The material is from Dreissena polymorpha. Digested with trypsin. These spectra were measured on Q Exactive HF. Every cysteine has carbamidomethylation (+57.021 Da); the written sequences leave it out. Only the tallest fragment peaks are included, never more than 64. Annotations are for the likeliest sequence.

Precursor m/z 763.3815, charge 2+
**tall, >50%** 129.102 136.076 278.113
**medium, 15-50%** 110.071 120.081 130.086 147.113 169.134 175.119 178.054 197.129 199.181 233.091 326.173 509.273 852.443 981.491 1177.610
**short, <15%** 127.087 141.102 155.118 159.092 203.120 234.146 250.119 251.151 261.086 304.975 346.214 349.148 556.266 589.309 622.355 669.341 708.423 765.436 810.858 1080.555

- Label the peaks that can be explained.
  147.113 = y1 +K, 509.273 = y4 +YQA, 622.355 = y5 +I, 852.443 = y7 +TE, 981.491 = y8 +E, 1080.555 = y9 +V, 1177.610 = y10 +P, 589.309 = y10^2, 278.113 = b2 +YN, 349.148 = b3 +A, 129.102 = y1-H2O, 130.086 = y1-NH3, 261.086 = b2-NH3, 250.119 = a2, 169.134 = int. PV-CO, 197.129 = int. PV, 326.173 = int. PVE, 669.341 = int. PVETEI, 136.076 = imm. Y

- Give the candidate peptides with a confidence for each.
  YNAPVETEIYQAK - secure, 99%

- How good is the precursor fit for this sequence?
  The calculated value is m/z 763.3803, and the resulting error is +1.6 ppm.

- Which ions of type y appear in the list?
  y1, y4, y5, y7, y8, y9 and y10.

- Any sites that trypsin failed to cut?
  There are none.